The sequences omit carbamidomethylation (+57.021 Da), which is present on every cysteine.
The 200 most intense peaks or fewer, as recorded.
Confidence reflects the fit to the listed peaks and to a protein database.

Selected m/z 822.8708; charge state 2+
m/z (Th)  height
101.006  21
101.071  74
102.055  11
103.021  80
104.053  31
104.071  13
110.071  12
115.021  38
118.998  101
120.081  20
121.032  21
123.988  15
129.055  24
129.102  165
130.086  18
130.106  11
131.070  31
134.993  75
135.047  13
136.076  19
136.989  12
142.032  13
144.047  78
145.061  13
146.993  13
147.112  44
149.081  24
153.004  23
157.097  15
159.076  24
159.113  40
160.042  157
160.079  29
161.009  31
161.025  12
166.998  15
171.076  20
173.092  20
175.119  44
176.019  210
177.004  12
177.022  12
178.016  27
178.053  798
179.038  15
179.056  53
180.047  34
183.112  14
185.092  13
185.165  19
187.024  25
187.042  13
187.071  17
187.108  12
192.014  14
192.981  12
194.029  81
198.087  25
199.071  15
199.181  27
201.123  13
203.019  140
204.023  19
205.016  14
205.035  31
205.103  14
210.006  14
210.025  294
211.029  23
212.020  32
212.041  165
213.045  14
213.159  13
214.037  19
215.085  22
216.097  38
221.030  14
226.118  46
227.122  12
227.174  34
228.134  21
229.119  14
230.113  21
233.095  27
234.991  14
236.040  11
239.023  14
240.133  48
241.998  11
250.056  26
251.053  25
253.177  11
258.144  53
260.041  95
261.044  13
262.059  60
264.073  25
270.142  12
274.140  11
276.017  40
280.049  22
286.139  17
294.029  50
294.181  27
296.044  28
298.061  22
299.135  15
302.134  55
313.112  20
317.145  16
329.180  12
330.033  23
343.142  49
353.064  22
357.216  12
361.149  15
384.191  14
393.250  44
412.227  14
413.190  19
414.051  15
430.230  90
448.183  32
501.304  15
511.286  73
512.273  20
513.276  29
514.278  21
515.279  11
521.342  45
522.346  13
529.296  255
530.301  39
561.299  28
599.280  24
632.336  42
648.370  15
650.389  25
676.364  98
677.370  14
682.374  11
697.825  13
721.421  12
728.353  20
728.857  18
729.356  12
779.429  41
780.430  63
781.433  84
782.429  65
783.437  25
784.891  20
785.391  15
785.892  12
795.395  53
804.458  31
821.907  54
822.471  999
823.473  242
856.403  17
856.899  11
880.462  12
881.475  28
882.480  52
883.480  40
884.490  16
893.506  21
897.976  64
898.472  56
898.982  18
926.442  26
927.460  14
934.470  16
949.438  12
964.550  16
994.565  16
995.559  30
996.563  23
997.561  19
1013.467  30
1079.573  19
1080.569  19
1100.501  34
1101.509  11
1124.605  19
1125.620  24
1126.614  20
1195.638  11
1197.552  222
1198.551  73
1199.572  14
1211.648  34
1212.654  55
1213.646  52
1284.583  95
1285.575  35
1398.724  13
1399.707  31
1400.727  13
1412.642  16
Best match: MTQSPSSMYASLGER
Assignment confidence: fairly high, 90%
PTMs: none | Formula: C67H109N19O25S2 | Cleavages seen: 10 of 14 | Measured neutral mass: 1643.727 Da
Ion assignments: 101.071 imm. Q, 102.055 imm. E, 104.053 imm. M, 136.076 imm. Y, 175.119 y1, 205.103 a2, 215.085 b2-H2O, 233.095 b2, 343.142 b3-H2O, 361.149 b3, 448.183 b4, 561.299 y5, 599.280 y11++, 632.336 y6, 697.825 y13-H2O++, 795.395 y7, 926.442 y8, 1013.467 y9, 1100.501 y10, 1101.509 y10 isotope, 1197.552 y11, 1198.551 y11 isotope, 1284.583 y12, 1412.642 y13

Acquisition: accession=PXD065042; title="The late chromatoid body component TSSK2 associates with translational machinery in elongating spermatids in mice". Sample species: Mus musculus. Testis lysate in 1% Triton X-100; co-IP with anti-TSSK2 or mouse IgG on Protein G Dynabeads; on-bead digestion; nano-LC C18 40 min gradient; Q Exactive HF DDA top-10 HCD; Mascot/Proteome Discoverer search. Sample conditions: strain: C57BL/6; material: testis lysate; treatment: control mouse IgG immunoprecipitation; extract: co-immunoprecipitation on Protein G beads. The proteins were cleaved with trypsin. Setup: Q Exactive HF, HCD.